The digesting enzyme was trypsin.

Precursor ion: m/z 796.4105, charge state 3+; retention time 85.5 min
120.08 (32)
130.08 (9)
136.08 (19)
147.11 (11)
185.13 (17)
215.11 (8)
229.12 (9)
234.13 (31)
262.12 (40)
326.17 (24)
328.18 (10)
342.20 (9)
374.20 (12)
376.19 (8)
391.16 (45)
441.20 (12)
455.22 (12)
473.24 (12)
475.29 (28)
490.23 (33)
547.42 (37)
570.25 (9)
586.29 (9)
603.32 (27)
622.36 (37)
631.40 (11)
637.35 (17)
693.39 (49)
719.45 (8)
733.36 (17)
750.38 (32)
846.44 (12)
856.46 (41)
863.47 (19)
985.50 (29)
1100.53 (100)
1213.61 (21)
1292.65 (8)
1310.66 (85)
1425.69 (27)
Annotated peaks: 147.11 is y1, 475.29 is y4, 622.36 is y5, 693.39 is y6, 856.46 is y7, 985.50 is y8, 1100.53 is y9, 1213.61 is y10, 1310.66 is y11, 1425.69 is y12, 262.12 is b2, 391.16 is b3, 490.23 is b4, 603.32 is b5, 750.38 is b6, 863.47 is b7, 1292.65 is y11-H2O, 586.29 is b5-NH3, 733.36 is b6-NH3, 846.44 is b7-NH3, 234.13 is a2, 215.11 is int. VD, 229.12 is int. EV, 326.17 is int. DPI, 342.20 is int. EVL, 376.19 is int. FEV, 441.20 is int. DPID, 120.08 is imm F, 136.08 is imm Y
Likeliest peptide: NFEVLFLVDPIDEYAFSQLK, almost certain, 99%
Mods: none | Calculated mass: 2386.2097 Da | Mass error: +0.0 ppm | Share of listed intensity explained: 84% | Measured neutral mass: 2386.210 Da